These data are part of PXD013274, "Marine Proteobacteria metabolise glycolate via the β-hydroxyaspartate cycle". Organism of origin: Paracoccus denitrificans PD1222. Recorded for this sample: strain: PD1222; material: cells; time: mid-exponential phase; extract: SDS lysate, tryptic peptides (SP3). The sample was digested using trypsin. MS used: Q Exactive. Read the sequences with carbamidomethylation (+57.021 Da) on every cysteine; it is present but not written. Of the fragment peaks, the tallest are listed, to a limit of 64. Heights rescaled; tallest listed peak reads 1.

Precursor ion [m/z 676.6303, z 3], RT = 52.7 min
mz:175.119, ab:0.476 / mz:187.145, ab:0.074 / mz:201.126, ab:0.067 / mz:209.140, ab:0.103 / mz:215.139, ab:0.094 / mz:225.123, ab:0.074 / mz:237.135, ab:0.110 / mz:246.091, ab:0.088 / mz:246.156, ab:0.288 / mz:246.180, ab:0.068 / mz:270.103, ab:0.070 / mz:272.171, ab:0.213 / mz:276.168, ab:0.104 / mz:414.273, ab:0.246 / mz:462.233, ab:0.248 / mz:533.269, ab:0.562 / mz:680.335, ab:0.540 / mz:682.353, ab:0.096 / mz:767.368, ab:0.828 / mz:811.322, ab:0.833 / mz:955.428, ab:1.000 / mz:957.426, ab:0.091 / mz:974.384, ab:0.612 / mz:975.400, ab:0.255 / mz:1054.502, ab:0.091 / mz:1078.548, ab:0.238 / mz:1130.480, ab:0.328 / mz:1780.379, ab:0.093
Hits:
* HVEENSDYVGMSFASEAR, probability 99%
Mods: none
Formula: C85H126N24O32S
Theoretical neutral mass: 2026.8691 Da
Mass error: +0.0 ppm
Matched intensity: 76%
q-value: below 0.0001
Measured neutral mass: 2026.869 Da
Order not shown by the fragments: H1-V2, E3-D7, S15-E16
Ions assigned:
mz,ion
175.12,y1
209.14,a2
237.14,b2
246.16,y2
462.23,y4
533.27,y5
680.34,y6
767.37,y7
811.32,b7
955.43,y9
974.38,b8
1054.50,y10
1130.48,b10